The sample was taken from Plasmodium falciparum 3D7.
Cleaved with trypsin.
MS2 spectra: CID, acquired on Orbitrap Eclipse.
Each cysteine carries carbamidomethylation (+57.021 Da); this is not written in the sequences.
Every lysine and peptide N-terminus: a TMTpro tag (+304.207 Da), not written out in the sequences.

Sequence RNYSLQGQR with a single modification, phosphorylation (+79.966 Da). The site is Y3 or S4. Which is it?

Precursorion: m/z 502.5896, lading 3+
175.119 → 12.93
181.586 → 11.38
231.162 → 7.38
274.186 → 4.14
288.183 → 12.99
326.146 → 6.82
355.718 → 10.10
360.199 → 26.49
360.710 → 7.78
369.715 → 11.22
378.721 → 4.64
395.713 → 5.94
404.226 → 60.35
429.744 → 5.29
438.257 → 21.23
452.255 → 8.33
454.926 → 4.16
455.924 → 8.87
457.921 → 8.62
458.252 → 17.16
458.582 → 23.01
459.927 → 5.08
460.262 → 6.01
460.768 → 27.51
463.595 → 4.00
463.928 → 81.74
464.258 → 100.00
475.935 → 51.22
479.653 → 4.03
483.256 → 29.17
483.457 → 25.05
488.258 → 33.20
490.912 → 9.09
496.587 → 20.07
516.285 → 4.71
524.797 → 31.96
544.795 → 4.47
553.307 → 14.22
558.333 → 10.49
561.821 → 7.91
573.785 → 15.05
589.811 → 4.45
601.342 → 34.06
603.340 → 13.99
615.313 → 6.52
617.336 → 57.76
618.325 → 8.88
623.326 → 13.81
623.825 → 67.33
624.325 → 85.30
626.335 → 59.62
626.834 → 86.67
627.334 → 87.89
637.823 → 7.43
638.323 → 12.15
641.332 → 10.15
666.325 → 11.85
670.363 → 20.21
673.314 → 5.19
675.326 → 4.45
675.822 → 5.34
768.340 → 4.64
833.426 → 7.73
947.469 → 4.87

Modification site S4, peptide RNYS(ph)LQGQR. Evidence: b3++ at 369.715 and y6 at 768.340. Fits S4. Does not fit Y3.

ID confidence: 0.99
Peak labels: {"175.119": "y1", "231.162": "b1++", "288.183": "b2++", "360.199": "y3", "360.710": "b3-H2O++", "369.715": "b3++", "404.226": "b4-H3PO4++", "460.768": "b5-H3PO4++", "488.258": "y4", "496.587": "p-H2O+++", "524.797": "b6-H3PO4++", "553.307": "b7-H3PO4++", "558.333": "b2-NH3", "573.785": "b6++", "601.342": "y5", "617.336": "b8-H3PO4++", "666.325": "b8++", "670.363": "y6-H3PO4", "768.340": "y6", "833.426": "y7-H3PO4", "947.469": "y8-H3PO4"}